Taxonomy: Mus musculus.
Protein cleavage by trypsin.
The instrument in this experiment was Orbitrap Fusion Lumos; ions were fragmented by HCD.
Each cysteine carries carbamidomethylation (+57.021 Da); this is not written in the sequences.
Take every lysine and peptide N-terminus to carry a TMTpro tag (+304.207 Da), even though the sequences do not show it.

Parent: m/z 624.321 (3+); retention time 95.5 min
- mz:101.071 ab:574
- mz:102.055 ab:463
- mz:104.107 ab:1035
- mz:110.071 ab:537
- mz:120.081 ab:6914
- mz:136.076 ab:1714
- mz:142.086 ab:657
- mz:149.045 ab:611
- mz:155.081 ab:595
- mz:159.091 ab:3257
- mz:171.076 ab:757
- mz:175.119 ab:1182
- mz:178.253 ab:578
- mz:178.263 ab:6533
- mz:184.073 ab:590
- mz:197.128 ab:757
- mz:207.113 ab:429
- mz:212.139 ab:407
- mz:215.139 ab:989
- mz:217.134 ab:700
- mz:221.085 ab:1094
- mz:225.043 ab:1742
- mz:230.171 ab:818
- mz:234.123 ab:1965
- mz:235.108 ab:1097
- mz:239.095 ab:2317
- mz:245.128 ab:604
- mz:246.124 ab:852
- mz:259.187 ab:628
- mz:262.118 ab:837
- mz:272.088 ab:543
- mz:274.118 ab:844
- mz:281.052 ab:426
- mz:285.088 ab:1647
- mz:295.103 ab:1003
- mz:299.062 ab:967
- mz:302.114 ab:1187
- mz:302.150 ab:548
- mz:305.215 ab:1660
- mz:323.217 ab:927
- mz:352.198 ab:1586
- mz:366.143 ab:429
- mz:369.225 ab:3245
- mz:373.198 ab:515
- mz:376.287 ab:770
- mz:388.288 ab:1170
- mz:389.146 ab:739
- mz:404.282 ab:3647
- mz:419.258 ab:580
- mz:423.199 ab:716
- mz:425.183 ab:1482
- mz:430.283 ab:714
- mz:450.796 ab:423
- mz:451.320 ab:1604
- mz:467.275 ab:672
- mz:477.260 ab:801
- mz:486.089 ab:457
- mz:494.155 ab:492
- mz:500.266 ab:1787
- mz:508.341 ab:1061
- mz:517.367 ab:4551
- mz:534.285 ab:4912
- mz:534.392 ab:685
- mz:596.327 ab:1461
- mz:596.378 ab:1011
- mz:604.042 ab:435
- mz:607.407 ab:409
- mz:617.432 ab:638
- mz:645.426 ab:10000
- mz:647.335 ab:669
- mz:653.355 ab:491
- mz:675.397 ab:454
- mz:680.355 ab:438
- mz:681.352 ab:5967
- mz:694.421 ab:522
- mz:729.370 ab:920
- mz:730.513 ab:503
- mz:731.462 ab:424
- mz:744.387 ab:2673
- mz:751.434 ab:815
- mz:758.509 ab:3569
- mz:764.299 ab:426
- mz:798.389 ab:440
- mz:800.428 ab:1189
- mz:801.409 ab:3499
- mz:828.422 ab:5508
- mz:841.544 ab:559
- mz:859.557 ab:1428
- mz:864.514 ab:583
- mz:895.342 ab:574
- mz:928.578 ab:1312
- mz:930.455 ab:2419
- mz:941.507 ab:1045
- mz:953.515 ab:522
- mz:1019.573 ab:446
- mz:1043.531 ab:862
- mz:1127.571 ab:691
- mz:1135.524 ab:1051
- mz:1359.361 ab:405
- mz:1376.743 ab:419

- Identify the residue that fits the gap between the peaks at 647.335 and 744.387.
  The two peaks differ by 97.052; this matches proline (P), residue mass 97.053.

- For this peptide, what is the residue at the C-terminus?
  Arginine, symbol R.

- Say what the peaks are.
  175.12: y1 +R, 369.23: y3 +PP, 500.27: y4 +M, 647.34: y5 +F, 744.39: y6 +P, 801.41: y7 +G, 930.46: y8 +E, 1043.53: y9 +L, 419.26: b1 +N, 534.29: b2 +D, 681.35: b3 +F, 828.42: b4 +F, 941.51: b5 +L, 1127.57: b7 +EG, 352.20: y3-17, 653.36: a3, 800.43: a4, 302.15: internal GPF, 102.06: immonium E, 120.08: immonium F, 305.22: whole tag

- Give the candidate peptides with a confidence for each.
  - NDFFLEGPFMPPR - 99%